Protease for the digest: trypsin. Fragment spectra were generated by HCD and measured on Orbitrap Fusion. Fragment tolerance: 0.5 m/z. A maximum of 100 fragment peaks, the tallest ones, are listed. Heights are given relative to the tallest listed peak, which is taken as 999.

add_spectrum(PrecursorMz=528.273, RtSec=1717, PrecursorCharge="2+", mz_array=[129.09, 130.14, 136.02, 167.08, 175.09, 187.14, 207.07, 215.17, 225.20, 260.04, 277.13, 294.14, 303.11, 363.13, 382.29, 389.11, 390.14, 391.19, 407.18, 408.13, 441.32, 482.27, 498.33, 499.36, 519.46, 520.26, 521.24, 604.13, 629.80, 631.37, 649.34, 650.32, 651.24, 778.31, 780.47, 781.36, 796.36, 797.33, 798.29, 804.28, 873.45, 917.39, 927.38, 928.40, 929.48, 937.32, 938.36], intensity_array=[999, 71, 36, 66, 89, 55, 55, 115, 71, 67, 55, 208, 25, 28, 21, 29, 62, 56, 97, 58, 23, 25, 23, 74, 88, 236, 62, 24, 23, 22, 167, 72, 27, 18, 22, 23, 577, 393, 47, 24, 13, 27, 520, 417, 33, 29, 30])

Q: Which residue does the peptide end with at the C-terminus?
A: Arginine, i.e. R.

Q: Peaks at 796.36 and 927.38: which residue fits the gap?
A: The spacing comes out at 131.02. That corresponds to methionine (M), residue mass 131.04.

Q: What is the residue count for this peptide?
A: Length: 8 residues.

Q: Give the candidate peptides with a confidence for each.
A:
#1 KMFEIMTR - 99%

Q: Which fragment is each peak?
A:
175.09  y1
260.04  b2
407.18  y3 or b3
519.46  precursor-18(2+)
520.26  y4
521.24  y4 13C
649.34  y5 or b5
778.31  y6-18
780.47  b6
796.36  y6
927.38  y7

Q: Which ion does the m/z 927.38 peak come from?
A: Identity of m/z 927.38: y7 - the last 7 residues (MFEIMTR), charge 1+.

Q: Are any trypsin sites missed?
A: 1, namely after K1.

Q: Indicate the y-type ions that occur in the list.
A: y1, y4, y6 and y7.